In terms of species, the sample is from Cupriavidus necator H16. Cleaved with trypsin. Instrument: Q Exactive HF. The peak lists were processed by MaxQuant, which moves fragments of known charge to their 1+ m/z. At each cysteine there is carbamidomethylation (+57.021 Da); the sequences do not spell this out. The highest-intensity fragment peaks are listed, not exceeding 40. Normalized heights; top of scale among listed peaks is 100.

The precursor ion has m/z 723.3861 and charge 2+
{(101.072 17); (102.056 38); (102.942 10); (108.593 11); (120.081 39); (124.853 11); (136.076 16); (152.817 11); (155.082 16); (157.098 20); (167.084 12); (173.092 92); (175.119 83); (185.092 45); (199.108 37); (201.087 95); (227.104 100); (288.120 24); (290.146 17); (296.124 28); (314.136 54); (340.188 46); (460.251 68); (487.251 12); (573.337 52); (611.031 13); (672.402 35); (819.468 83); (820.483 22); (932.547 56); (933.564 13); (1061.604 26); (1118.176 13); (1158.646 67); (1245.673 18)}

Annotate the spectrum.
* 102.056 = immonium E
* 120.081 = immonium F
* 157.098 = int(SP-CO)
* 173.092 = a2
* 175.119 = y1
* 185.092 = int(SP)
* 199.108 = int(PE-CO)
* 201.087 = b2
* 227.104 = int(PE)
* 288.120 = b3
* 290.146 = y2
* 296.124 = int(ESP-H2O)
* 314.136 = int(ESP)
* 340.188 = int(PEL)
* 460.251 = y4
* 573.337 = y5
* 672.402 = y6
* 819.468 = y7
* 932.547 = y8
* 1061.604 = y9
* 1158.646 = y10
* 1245.673 = y11

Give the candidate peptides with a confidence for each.
AESPELFVLGLDR 99%